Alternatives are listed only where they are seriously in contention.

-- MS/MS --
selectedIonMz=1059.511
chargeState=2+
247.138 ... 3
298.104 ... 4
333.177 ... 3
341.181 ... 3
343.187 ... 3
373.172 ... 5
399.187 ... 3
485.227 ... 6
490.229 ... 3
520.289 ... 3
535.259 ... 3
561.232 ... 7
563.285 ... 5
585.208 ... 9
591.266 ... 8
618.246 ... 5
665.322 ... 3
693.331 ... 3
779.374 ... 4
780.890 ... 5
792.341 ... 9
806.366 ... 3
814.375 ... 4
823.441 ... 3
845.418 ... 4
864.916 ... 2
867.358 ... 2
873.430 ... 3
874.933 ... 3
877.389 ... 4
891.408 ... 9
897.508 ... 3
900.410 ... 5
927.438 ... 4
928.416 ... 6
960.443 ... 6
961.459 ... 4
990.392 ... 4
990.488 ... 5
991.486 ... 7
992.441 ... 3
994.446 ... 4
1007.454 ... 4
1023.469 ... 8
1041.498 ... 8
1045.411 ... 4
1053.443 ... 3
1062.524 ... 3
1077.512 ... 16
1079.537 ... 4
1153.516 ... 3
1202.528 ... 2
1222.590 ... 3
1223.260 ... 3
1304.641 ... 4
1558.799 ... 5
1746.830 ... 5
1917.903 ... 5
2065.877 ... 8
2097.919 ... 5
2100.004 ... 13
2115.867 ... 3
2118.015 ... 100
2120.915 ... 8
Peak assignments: 373.172 -> b4, 490.229 -> y6, 561.232 -> b6, 591.266 -> y7, 618.246 -> b7, 792.341 -> y9, 814.375 -> b9, 864.916 -> y19-NH3²⁺, 873.430 -> y19²⁺, 891.408 -> y10, 928.416 -> b10, 990.488 -> y11, 994.446 -> y22-NH3²⁺, 1041.498 -> b11, 1077.512 -> y12, 1304.641 -> y14, 1917.903 -> y21, 2118.015 -> p
Possible peptides:
1. LSGDGMGPVNISVVNSTGGN(deam)GGK - leaning
Measured neutral mass: 2117.007 Da

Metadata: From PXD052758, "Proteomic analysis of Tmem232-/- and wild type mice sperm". Sample: Mus musculus. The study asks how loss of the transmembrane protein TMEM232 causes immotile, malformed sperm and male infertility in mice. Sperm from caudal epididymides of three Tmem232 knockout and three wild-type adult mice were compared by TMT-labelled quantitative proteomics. Sample details: material: sperm from caudal epididymis; time: 8 weeks old; multiplexed genotypes: Tmem232 knockout and wild type. The proteins underwent trypsin digestion. Analysis was carried out on timsTOF Pro. These are deconvoluted peaks, so an ion of higher charge, the precursor included, can appear at its 1+ m/z.